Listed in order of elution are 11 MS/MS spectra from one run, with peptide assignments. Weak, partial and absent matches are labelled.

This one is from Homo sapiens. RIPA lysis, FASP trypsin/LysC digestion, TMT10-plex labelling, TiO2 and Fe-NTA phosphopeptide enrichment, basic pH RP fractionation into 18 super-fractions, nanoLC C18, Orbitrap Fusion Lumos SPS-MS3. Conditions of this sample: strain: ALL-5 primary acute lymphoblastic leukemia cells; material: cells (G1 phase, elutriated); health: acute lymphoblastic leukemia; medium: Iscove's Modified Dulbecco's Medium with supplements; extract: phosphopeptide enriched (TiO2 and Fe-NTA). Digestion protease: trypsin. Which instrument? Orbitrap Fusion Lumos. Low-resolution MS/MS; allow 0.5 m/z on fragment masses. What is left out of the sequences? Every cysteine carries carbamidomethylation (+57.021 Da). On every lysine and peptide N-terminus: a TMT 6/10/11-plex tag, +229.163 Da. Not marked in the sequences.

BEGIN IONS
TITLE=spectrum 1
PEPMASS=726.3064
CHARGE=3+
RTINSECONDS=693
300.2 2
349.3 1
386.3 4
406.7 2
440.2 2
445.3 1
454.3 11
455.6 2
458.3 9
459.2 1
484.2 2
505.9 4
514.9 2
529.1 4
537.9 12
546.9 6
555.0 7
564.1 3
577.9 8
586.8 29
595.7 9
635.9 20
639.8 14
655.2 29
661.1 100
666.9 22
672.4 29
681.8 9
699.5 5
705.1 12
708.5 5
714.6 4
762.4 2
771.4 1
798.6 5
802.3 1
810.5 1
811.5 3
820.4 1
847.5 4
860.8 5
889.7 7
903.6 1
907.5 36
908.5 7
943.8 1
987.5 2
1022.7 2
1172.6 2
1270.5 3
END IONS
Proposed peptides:
1. SS(ph)GRSGS(ph)M(ox)DPSGAHPSVR (confidence 30%)
2. SS(ph)GRS(ph)GSM(ox)DPSGAHPSVR (confidence 25%)
3. S(ph)SGRSGS(ph)M(ox)DPSGAHPSVR (confidence 25%)
4. S(ph)SGRS(ph)GSM(ox)DPSGAHPSVR (confidence 20%)
The site of the modification is ambiguous.
Ion assignments under the best match: {"b2-H3PO4": 386.3, "y9++": 454.3, "y4": 458.3, "y4 iso1": 459.2, "b8-H3PO4++": 529.1, "b9-H3PO4++": 586.8, "y16-H3PO4++": 798.6, "b14-H3PO4++": 811.5, "y16++": 847.5, "y9": 907.5, "y9 iso1": 908.5, "b9-H3PO4": 1172.6, "b9": 1270.5}

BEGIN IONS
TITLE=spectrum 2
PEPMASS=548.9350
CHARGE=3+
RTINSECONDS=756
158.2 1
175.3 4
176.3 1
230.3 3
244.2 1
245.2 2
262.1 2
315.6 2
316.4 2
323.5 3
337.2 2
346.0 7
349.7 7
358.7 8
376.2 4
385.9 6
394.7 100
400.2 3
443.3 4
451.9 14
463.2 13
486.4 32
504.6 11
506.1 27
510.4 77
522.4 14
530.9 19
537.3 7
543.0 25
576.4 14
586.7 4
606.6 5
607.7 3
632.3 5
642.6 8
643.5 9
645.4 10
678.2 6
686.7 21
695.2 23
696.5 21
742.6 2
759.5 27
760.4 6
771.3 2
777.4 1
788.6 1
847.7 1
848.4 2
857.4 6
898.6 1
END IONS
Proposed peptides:
1. RTVSDNS(ph)LSNSR (confidence 95%)
Theoretical neutral mass: 1643.7831 Da
Matched intensity: 42%
Residues whose order the peaks leave open: R1-S4
Ion assignments: {"y1": 175.3, "y2": 262.1, "y6-H3PO4++": 323.5, "b4++": 337.2, "y3": 376.2, "b5++": 394.7, "b6++": 451.9, "y4": 463.2, "b7-H3PO4++": 486.4, "y5": 576.4, "b10-H3PO4++": 643.5, "y6-H3PO4 or a4": 645.4, "y7-H3PO4": 759.5, "y7-H3PO4 iso1": 760.4, "y7": 857.4}

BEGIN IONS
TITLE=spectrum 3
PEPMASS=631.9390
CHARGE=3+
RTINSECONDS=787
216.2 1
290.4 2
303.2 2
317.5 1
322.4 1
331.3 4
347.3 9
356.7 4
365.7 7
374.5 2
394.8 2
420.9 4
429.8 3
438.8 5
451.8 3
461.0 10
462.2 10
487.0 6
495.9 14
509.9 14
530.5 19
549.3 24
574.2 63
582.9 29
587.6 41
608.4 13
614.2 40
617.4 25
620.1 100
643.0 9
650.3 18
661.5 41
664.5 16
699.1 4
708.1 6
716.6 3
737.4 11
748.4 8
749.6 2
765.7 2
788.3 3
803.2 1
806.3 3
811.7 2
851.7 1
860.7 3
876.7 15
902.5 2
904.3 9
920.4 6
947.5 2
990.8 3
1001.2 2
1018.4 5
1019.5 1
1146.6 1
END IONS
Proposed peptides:
1. SSGISSQNS(ph)STSDGDR (confidence 90%)
2. SSGISSQNSS(ph)TSDGDR (confidence 5%)
The site of the modification is ambiguous.
Theoretical neutral mass: 1892.7952 Da
Matched intensity: 50%
Residues whose order the peaks leave open: S1-S5, G14-R16
Ion assignments under the best match: {"y3": 347.3, "y9-H3PO4++ or b3": 461.0, "y4": 462.2, "b8-H2O++": 487.0, "b8++": 495.9, "y9++": 509.9, "b9-H3PO4++": 530.5, "y5": 549.3, "y11-H2O++": 608.4, "b10-H2O++": 614.2, "y11++": 617.4, "y6": 650.3, "b5": 661.5, "b11-H2O++": 664.5, "y7": 737.4, "b6": 748.4, "y8-H3PO4": 806.3, "b7": 876.7, "y8": 904.3, "y9-H3PO4": 920.4, "y9": 1018.4, "y9 iso1": 1019.5}

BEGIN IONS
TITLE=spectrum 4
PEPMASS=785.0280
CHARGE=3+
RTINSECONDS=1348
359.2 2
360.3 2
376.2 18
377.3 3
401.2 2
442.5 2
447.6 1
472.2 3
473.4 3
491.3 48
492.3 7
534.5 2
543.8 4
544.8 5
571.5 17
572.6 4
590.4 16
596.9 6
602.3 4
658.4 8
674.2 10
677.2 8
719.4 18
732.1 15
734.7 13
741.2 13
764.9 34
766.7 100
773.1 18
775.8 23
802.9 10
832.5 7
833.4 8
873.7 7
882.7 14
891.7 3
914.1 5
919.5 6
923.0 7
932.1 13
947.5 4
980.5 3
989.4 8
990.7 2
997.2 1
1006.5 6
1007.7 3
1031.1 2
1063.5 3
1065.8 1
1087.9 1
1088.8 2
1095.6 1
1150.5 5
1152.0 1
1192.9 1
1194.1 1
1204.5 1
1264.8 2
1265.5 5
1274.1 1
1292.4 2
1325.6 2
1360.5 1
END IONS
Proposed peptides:
1. ELVSSSSSGSDSDS(ph)EVDK (confidence 55%)
2. ELVSSSSSGSDS(ph)DSEVDK (confidence 40%)
The site of the modification is ambiguous.
Ion assignments under the best match: {"b1": 359.2, "y1": 376.2, "y1 iso1": 377.3, "b2": 472.2, "y2": 491.3, "y2 iso1": 492.3, "y7++": 544.8, "b3": 571.5, "b3 iso1": 572.6, "y3": 590.4, "y9-H3PO4++": 596.9, "y8++": 602.3, "b4": 658.4, "y10++": 674.2, "y4": 719.4, "b13++": 734.7, "b6": 832.5, "b15-H3PO4++": 833.4, "b7": 919.5, "b16-H2O++": 923.0, "b16++": 932.1, "b17-H2O++": 980.5, "b8": 1006.5, "b9": 1063.5, "b10": 1150.5, "b11": 1265.5}

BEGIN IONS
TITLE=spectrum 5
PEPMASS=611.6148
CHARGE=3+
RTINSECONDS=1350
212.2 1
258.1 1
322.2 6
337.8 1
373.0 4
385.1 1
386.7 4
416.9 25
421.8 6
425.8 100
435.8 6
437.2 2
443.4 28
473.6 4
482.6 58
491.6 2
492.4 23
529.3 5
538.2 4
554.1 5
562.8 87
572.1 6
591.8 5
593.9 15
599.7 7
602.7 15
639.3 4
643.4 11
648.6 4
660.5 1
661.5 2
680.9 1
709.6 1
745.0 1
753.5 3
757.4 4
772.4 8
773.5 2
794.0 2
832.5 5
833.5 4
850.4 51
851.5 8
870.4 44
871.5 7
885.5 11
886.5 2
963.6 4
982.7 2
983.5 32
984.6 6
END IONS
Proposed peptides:
1. S(ph)ESSGILPNTTDM(ox)R (confidence 50%)
2. SES(ph)SGILPNTTDM(ox)R (confidence 35%)
3. SESS(ph)GILPNTTDM(ox)R (confidence 15%)
The site of the modification is ambiguous.
Ion assignments under the best match: {"y2": 322.2, "y7-H2O++": 416.9, "y7++": 425.8, "b7-H3PO4++": 443.4, "y8++": 482.6, "b7++": 492.4, "y4": 538.2, "y5": 639.3, "b10++": 648.6, "y6": 753.5, "b5": 757.4, "b6-H3PO4": 772.4, "b6-H3PO4 iso1": 773.5, "y7": 850.4, "y7 iso1": 851.5, "b6": 870.4, "b6 iso1": 871.5, "b7-H3PO4": 885.5, "b7-H3PO4 iso1": 886.5, "y8": 963.6, "b8-H3PO4": 982.7, "b7": 983.5, "b7 iso1": 984.6}

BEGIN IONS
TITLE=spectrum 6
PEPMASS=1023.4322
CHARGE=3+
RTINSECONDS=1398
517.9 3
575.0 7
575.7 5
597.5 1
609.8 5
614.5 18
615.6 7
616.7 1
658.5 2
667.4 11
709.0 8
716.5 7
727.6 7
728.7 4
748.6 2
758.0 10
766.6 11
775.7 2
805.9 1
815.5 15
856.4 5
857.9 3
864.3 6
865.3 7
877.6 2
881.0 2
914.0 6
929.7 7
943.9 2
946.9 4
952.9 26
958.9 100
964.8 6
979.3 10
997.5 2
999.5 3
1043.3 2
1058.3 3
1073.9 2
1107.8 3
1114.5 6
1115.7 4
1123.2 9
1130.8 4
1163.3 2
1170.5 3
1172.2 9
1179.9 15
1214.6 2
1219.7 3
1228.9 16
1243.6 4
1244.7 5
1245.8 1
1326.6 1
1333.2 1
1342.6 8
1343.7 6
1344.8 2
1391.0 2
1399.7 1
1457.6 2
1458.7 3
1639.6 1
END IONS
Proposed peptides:
1. SQTTTERDS(ph)DT(ph)DVEEEELPVENR (confidence 40%)
2. S(ph)QTTTERDS(ph)DTDVEEEELPVENR (confidence 20%)
3. S(ph)QTTTERDSDT(ph)DVEEEELPVENR (confidence 10%)
The site of the modification is ambiguous.
Ion assignments under the best match: {"b8++": 575.0, "y5": 614.5, "y5 iso1": 615.6, "y6": 727.6, "y6 iso1": 728.7, "y7": 856.4, "b16-H3PO4++": 1058.3, "y9": 1114.5, "y9 iso1": 1115.7, "b8-H2O": 1130.8, "y10": 1243.6, "y11": 1342.6, "y11 iso1": 1343.7, "y12": 1457.6}

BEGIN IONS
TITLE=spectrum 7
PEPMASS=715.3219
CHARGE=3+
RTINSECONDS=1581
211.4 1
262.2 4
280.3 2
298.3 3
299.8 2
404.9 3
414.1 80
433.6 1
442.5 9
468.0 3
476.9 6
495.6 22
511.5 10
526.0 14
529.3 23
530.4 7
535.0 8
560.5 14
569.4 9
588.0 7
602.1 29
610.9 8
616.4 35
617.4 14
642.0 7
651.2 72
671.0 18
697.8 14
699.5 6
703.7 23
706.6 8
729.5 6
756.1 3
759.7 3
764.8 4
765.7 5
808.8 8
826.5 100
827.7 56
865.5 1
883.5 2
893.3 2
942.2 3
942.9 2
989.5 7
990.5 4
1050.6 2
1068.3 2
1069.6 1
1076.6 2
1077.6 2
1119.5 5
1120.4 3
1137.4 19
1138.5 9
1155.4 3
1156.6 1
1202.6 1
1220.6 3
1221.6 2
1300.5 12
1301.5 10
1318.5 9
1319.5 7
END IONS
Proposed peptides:
1. SSS(ph)VGS(ph)SSSYPISPAVSR (confidence 20%)
2. SS(ph)SVGS(ph)SSSYPISPAVSR (confidence 15%)
3. SS(ph)S(ph)VGSSSSYPISPAVSR (confidence 15%)
4. SSS(ph)VGSS(ph)SSYPISPAVSR (confidence 10%)
The site of the modification is ambiguous.
Ion assignments under the best match: {"y2": 262.2, "y8++": 414.1, "b7-H3PO4++": 442.5, "y9++": 495.6, "y5-H2O": 511.5, "y5": 529.3, "y5 iso1": 530.4, "b9-H2O++": 569.4, "b10-H3PO4++": 610.9, "y6": 616.4, "y6 iso1": 617.4, "b10-H2O++": 651.2, "y7": 729.5, "b13-H3PO4++": 759.7, "b12++": 764.8, "y8": 826.5, "y8 iso1": 827.7, "b7-H3PO4": 883.5, "b16-H3PO4++": 893.3, "b16++": 942.2, "y9": 989.5, "y9 iso1": 990.5, "b8": 1068.3, "y10": 1076.6, "y10 iso1": 1077.6, "b9-H2O": 1137.4, "b9-H2O iso1": 1138.5, "b9": 1155.4, "b9 iso1": 1156.6, "b10-H3PO4": 1220.6, "b10-H3PO4 iso1": 1221.6, "b10-H2O": 1300.5, "b10-H2O iso1": 1301.5, "b10": 1318.5, "b10 iso1": 1319.5}

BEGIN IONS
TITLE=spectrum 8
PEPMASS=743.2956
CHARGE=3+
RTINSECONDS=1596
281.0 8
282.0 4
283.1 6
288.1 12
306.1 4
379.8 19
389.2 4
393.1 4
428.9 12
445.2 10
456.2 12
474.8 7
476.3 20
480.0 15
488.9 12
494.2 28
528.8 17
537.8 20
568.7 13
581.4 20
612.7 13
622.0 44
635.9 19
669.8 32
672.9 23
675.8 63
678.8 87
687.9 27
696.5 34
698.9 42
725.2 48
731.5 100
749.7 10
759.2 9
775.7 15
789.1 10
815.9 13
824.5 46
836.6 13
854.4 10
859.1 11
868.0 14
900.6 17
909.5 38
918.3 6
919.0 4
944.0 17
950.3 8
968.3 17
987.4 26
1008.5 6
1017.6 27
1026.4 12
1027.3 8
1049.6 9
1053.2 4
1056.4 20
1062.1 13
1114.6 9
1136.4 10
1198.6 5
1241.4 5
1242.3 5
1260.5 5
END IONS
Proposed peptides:
1. SGAM(ox)S(ph)PMSWNSDASTSEAS (confidence 80%)
2. SGAMS(ph)PM(ox)SWNSDASTSEAS (confidence 5%)
The site of the modification is ambiguous.
Ion assignments under the best match: {"y3-H2O": 288.1, "y3": 306.1, "y4": 393.1, "b6++": 428.9, "b3": 445.2, "y5-H2O": 476.3, "y5": 494.2, "y6": 581.4, "b9-H2O++": 622.0, "b10-H2O++": 678.8, "b10++": 687.9, "b11++": 731.5, "b5": 759.2, "b13-H3PO4++": 775.7, "b12++": 789.1, "b13++": 824.5, "y9": 854.4, "b14-H2O++": 859.1, "b14++": 868.0, "b15-H2O++": 909.5, "b15++": 918.3, "y10-H2O": 950.3, "y10": 968.3, "b7": 987.4, "b17-H2O++": 1017.6, "b17++": 1026.4, "b18-H2O++": 1053.2, "b8-H2O": 1056.4, "b18++": 1062.1, "y12": 1241.4, "b9": 1260.5}

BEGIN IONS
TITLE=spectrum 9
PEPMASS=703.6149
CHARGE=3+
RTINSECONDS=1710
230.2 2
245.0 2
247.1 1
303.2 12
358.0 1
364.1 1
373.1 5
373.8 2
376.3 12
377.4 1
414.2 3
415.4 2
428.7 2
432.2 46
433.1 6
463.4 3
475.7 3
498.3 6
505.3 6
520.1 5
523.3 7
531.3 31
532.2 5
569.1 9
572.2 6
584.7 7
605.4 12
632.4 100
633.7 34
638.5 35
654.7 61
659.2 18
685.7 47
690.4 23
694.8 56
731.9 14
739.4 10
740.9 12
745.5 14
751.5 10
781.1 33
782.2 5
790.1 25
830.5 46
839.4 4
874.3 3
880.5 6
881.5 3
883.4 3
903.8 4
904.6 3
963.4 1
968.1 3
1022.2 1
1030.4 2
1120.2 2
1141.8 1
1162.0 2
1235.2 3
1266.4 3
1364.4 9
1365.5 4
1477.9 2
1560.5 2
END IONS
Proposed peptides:
1. YYS(ph)DS(ph)DDELTVEQR (confidence 30%)
2. Y(ph)YS(ph)DSDDELTVEQR (confidence 30%)
3. Y(ph)YSDS(ph)DDELTVEQR (confidence 15%)
4. YY(ph)SDS(ph)DDELTVEQR (confidence 10%)
The site of the modification is ambiguous.
Ion assignments under the best match: {"y2": 303.2, "y3-H2O": 414.2, "y3": 432.2, "y3 iso1": 433.1, "y4": 531.3, "y4 iso1": 532.2, "b7-H3PO4++": 569.1, "y5": 632.4, "b8-H3PO4++": 633.7, "b9-H3PO4++": 690.4, "b9++": 739.4, "b10-H3PO4++": 740.9, "y6": 745.5, "b10-H2O++": 781.1, "b10++": 790.1, "b11-H2O++": 830.5, "b11++": 839.4, "y7": 874.3, "b12++": 903.8, "b13++": 968.1, "b6": 1120.2, "b8-H3PO4": 1266.4, "b8": 1364.4, "b8 iso1": 1365.5}

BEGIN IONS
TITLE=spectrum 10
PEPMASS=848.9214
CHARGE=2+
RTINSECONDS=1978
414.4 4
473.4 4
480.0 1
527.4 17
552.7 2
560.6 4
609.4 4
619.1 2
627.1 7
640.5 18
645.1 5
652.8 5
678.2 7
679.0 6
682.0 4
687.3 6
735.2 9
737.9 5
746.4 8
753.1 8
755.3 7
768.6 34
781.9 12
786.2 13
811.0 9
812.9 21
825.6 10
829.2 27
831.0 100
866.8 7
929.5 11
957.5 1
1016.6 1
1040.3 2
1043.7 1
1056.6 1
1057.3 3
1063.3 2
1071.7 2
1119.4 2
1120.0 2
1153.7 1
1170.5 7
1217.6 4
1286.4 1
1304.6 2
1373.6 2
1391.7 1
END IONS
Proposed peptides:
1. ALLLQGPS(ph)QSSSEA (confidence 99%)
Theoretical neutral mass: 1695.8283 Da
Matched intensity: 27%
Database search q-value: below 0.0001
Residues whose order the peaks leave open: A1-L2, P7-Q9, S10-A14
Ion assignments: {"b2": 414.4, "b3": 527.4, "b4": 640.5, "b5": 768.6, "b6": 825.6, "y9": 929.5, "y10": 1057.3, "y11": 1170.5, "b9": 1217.6, "b11-H2O": 1373.6}

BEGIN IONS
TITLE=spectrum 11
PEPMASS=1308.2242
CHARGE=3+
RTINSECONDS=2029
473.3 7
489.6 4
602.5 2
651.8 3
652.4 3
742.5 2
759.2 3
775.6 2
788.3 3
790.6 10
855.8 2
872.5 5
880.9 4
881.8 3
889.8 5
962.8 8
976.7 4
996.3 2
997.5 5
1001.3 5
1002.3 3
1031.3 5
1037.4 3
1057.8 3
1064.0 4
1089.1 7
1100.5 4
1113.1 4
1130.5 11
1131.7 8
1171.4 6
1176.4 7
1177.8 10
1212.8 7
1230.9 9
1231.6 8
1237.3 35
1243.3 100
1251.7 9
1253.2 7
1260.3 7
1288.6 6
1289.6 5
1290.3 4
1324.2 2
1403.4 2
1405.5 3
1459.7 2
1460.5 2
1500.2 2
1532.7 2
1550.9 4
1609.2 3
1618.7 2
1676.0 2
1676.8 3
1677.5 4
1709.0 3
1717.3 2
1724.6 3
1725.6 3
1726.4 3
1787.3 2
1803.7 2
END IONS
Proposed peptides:
1. QDRENEEGDTGNWYS(ph)S(ph)DEDEGGSSVTSILK (confidence 30%)
2. QDRENEEGDTGNWY(ph)S(ph)SDEDEGGSSVTSILK (confidence 30%)
3. QDRENEEGDTGNWY(ph)SS(ph)DEDEGGSSVTSILK (confidence 20%)
The site of the modification is ambiguous.
Ion assignments under the best match: {"b2": 473.3, "y3": 602.5, "b9++": 651.8, "y5": 790.6, "b5": 872.5, "b13++": 880.9, "y7": 976.7, "b7": 1130.5, "y10": 1177.8, "b18-NH3++": 1243.3, "b18++ or y20-H2O++": 1251.7, "b19-H3PO4++": 1260.3, "y13": 1550.9, "y28-H3PO4++": 1676.8}